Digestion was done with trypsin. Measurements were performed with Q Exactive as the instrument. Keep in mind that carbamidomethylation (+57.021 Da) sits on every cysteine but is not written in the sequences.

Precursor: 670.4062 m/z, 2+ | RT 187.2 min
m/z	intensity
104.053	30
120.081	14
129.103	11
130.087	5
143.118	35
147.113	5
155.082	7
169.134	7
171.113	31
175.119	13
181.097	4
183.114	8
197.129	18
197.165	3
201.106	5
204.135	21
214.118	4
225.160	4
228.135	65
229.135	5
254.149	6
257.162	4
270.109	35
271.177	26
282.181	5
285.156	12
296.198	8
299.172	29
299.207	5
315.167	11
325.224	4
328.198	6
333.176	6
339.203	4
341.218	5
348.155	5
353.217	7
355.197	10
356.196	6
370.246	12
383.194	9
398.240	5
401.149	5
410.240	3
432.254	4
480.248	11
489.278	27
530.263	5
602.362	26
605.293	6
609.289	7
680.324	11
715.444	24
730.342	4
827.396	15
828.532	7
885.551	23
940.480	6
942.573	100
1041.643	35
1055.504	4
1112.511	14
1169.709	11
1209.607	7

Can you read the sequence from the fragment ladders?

The neutral mass is 1338.798 Da for the 2+ precursor at m/z 670.4062.

y ladder from the C-terminus, baseline water + proton = 19.018:
y1 175.119: +156.101 = R
y(n) 432.254: +257.135 = a mass that would fit A + W, or E + K, or R + T
y(n) 489.278: +57.024 = G
y(n) 602.362: +113.084 = L/I
y(n) 715.444: +113.082 = L/I
y(n) 828.532: +113.088 = L/I
y(n) 885.551: +57.019 = G
y(n) 942.573: +57.022 = G
y(n) 1041.643: +99.070 = V
y(n) 1169.709: +128.066 = a mass that would fit Q, or A + G
The gap from the last y ion to the whole peptide (MH+) is 170.10, which corresponds to a mass that would fit A + V, or G + L/I

Take a proton (1.007) as the start and read the b series from the N-terminus:
b2 171.113: +170.106 = a mass that would fit A + V, or G + L/I
b3 228.135: +57.022 = G
b4 299.172: +71.037 = A
b5 398.240: +99.068 = V

So far the sequence reads [170.106]GAVGGLLLG[257.135]R, with masses in place of the unread parts. I and L are not distinguished.

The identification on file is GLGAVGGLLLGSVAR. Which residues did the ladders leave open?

GL weighs 170.106, for the gap of 170.106.
SVA weighs 257.138, for the gap of 257.135.
Whole peptide: calculated 1338.798 Da, measured 1338.798.

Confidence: 99%
Peak labels: 175.12 (y1) | 432.25 (y4) | 489.28 (y5) | 602.36 (y6) | 715.44 (y7) | 828.53 (y8) | 885.55 (y9) | 942.57 (y10) | 1041.64 (y11) | 1169.71 (y13) | 171.11 (b2) | 228.14 (b3) | 299.17 (b4) | 398.24 (b5) | 328.20 (y3-17) | 143.12 (a2) | 271.18 (a4) | 370.25 (a5) | 214.12 (int(VGG)) | 285.16 (int(GAVG)) | 315.17 (int(GSVA)) | 341.22 (int(LGAV))
Apparently also in the isolation window: MPGDLFAEFEGK, charge 2, m/z 670.81; its peaks: 147.11 (y1) | 204.14 (y2) | 333.18 (y3) | 401.15 (b4) | 480.25 (y4) | 609.29 (y5) | 680.32 (y6) | 827.40 (y7) | 940.48 (y8) | 1055.50 (y9)